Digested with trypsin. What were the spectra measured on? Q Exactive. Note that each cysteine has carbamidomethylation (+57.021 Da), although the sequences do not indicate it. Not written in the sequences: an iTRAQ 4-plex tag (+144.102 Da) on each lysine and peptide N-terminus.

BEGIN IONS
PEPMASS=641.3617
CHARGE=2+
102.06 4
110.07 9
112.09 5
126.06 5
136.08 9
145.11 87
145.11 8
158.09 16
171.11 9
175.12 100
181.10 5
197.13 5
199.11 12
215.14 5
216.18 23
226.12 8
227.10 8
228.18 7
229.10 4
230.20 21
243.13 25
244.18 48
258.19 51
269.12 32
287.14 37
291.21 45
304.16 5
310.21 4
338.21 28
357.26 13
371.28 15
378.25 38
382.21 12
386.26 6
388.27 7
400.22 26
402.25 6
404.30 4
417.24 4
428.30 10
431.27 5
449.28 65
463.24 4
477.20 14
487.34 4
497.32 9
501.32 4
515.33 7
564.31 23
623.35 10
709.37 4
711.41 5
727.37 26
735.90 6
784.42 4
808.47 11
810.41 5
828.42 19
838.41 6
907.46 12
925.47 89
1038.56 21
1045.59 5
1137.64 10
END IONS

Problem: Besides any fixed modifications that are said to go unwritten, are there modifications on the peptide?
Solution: No, none.

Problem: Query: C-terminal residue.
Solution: The residue is lysine (K).

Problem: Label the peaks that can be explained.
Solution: 925.47 (y7); 145.11 (cleaved tag); 449.28 (y3); 244.18 (b1); 291.21 (y1); 378.25 (y2); 727.37 (y5); 216.18 (a1); 564.31 (y4); 1038.56 (y8); 828.42 (y6); 477.20 (int. PTYD); 357.26 (b2); 907.46 (y7-H2O); 136.08 (immonium Y); 431.27 (y3-H2O); 810.41 (y6-H2O); 463.24 (y7++); 709.37 (y5-H2O)

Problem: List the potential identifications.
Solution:
1. VLPTYDASK 90%

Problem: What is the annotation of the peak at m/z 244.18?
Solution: m/z 244.18 represents b1, namely the first residue (V), charge 1+.

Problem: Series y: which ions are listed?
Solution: y1, y2, y3, y4, y5, y6, y7 and y8.

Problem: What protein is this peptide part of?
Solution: Filamin-B (Flnb, Q80X90), residues 1511 to 1519.